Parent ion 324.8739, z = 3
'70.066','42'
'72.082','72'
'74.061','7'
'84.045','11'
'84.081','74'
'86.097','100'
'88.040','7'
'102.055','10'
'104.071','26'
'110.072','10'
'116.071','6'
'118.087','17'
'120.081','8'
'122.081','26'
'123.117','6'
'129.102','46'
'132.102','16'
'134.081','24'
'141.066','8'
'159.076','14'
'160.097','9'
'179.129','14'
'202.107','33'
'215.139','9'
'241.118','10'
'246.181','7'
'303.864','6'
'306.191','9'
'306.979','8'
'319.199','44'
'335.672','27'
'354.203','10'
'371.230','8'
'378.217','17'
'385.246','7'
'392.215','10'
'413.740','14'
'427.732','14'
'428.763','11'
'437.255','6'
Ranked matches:
* KEILDKKV 0.85
Mods: none; Chemical formula: C44H81N11O13; Theoretical neutral mass: 971.6015 Da; Explained intensity: 48%; Backbone bonds with an ion: 3 of 7; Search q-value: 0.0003; Precursor neutral mass: 971.600 Da
Labelled peaks:
* 72.08 = imm. V
* 84.05 = imm. E-H2O
* 84.08 = imm. K-NH3
* 86.10 = imm. L/I
* 88.04 = imm. D
* 102.06 = imm. E
* 118.09 = y1+
* 179.13 = y3-NH3++
* 241.12 = b2-NH3+
* 246.18 = y2+
* 319.20 = p-NH3+++
* 354.20 = b3-NH3+
* 371.23 = b3+

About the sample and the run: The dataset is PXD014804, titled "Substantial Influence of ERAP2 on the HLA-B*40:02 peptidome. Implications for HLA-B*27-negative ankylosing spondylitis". Organism(s): Homo sapiens. Recorded for this sample: strain: HMy2.C1R transfected with HLA-B*40:02; material: B lymphoblastoid cells; extract: HLA class I-bound peptides (W6/32 immunoaffinity, acid elution). Enzyme field: none; sample not digested. Fragmentation: HCD; instrument: Q Exactive.